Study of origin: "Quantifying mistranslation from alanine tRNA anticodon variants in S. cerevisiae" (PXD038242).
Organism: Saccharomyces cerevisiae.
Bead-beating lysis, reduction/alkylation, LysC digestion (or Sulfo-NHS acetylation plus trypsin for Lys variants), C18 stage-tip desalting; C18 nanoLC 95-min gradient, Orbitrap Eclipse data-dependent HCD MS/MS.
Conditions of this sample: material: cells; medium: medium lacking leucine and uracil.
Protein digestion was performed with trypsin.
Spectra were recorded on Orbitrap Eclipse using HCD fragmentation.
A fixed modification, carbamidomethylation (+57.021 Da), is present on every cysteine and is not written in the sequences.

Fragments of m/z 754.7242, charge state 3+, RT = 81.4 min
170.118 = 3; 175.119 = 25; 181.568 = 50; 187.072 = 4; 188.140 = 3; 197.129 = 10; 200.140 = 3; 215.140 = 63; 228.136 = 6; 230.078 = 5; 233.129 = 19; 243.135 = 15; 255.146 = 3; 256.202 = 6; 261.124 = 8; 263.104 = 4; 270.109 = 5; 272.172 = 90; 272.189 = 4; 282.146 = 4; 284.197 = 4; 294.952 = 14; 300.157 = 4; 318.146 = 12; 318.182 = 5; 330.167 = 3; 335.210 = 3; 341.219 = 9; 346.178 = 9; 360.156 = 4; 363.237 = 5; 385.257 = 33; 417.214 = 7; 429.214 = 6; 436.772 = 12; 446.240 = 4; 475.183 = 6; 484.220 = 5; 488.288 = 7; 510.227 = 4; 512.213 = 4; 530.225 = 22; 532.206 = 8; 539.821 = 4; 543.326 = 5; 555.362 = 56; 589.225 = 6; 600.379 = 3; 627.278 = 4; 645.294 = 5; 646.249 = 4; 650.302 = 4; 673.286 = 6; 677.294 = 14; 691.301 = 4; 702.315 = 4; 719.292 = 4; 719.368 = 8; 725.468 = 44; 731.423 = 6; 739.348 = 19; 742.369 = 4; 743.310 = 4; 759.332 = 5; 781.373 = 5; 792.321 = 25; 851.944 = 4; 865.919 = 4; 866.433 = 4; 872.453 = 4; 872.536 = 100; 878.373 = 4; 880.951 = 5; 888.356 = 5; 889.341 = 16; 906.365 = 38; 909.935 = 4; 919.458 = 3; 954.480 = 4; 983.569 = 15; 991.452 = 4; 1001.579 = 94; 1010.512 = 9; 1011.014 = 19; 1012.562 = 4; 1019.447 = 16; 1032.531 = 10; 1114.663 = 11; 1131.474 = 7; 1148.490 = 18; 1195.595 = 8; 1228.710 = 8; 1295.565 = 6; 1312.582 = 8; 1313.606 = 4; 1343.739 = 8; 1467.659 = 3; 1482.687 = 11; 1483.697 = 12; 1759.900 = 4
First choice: EIPYGPDFDNIEFK[Acetyl]K[Acetyl]IPR - strong
PTMs: acetylation on K14 and acetylation on K15; Precursor error: +6.2 ppm; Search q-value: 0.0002; From protein: Signal recognition particle subunit SEC65 (SEC65, P29478); Residues: 205-222; Taxon: Saccharomyces cerevisiae; Observed mass: 2261.151 Da
Assigned peaks:
y1	175.119
int(NI-CO)	200.140
a2	215.140
int(NI)	228.136
int(DN)	230.078
int(PY-CO)	233.129
b2	243.135
y2-NH3	255.146
int(K[Acetyl]I-CO)	256.202
int(PY)	261.124
int(DF)	263.104
int(GPD)	270.109
y2	272.172
int(K[Acetyl]I)	284.197
int(PYG)	318.146
int(FK[Acetyl])	318.182
int(K[Acetyl]K[Acetyl])	341.219
int(PDF)	360.156
y5 2+	363.237
y3	385.257
y6 2+	436.772
int(PDFD)	475.183
int(FK[Acetyl]K[Acetyl])	488.288
int(PYGPD)	530.225
y4	555.362
int(PDFDN)	589.225
int(PYGPDF)	677.294
int(PDFDNI)	702.315
y5	725.468
y13 2+	851.944
y6	872.536
y7-H2O	983.569
y7	1001.579
y16 2+	1010.512
y16 2+ isotope	1011.014
y8	1114.663
b10-NH3	1131.474
b10	1148.490
y9	1228.710
y10	1343.739
y14	1759.900